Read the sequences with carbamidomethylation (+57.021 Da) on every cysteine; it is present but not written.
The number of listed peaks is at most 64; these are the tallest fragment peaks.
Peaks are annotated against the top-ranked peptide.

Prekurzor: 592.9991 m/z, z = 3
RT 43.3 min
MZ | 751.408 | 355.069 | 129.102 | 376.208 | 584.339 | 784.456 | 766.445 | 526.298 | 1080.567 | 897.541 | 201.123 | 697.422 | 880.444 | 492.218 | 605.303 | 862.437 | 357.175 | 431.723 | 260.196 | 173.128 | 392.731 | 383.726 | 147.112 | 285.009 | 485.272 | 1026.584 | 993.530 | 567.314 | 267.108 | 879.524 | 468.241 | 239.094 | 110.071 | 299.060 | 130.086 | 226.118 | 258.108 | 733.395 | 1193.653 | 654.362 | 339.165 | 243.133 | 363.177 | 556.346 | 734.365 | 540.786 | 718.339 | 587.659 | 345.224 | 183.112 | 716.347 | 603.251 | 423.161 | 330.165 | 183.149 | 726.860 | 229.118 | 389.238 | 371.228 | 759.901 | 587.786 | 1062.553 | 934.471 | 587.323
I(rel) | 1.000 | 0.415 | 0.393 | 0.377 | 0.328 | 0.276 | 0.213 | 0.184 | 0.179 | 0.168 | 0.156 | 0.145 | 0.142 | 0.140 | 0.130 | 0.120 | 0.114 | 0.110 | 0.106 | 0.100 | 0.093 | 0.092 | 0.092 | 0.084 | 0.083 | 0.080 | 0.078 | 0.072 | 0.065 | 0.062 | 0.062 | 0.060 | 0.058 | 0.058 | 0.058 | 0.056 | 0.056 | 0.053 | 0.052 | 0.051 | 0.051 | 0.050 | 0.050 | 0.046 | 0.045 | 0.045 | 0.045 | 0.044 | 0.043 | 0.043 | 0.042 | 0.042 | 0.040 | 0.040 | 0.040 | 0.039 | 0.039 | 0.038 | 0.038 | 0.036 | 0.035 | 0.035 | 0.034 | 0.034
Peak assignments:
m/z 751.408: y6
m/z 129.102: y1-H2O
m/z 376.208: y6^2+
m/z 584.339: b5
m/z 784.456: b7
m/z 766.445: b7-H2O
m/z 526.298: y4
m/z 1080.567: y9
m/z 897.541: b8
m/z 201.123: int. LS
m/z 697.422: b6
m/z 880.444: y7
m/z 492.218: int. EPQH
m/z 605.303: int. PQHEL
m/z 862.437: y7-H2O
m/z 357.175: int. VEQ
m/z 431.723: y7-H2O^2+
m/z 260.196: y2
m/z 173.128: int. LS-CO
m/z 392.731: b7^2+
m/z 383.726: b7-H2O^2+
m/z 147.112: y1
m/z 485.272: b4
m/z 1026.584: b9
m/z 993.530: y8
m/z 567.314: b5-NH3
m/z 267.108: int. HE
m/z 879.524: b8-H2O
m/z 468.241: b4-NH3
m/z 110.071: immonium H
m/z 130.086: y1-NH3
m/z 226.118: int. PQ
m/z 258.108: int. EQ
m/z 733.395: y6-H2O
m/z 1193.653: y10
m/z 654.362: y5
m/z 339.165: int. VEQ-H2O
m/z 243.133: int. LE
m/z 363.177: int. PQH
m/z 556.346: a5
m/z 540.786: y9^2+
m/z 587.659: prec-NH3^3+ isotope
m/z 183.112: int. LS-H2O
m/z 330.165: int. SLE
m/z 229.118: int. VE
m/z 389.238: y3
m/z 371.228: y3-H2O
m/z 1062.553: y9-H2O
m/z 587.323: prec-NH3^3+
Peptide candidates: {"KVEQVLSLEPQHELK": "99%"}
Modified residues: none
Calculated monoisotopic mass: 1775.9781 Da
Precursor error: -1.5 ppm
Intensity explained: 85%
Bonds covered: 11 of 14
Neutral mass: 1775.975 Da
Order not fixed by the main ion series: K1-Q4

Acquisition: Biological source: Homo sapiens. Peptides were fragmented with HCD.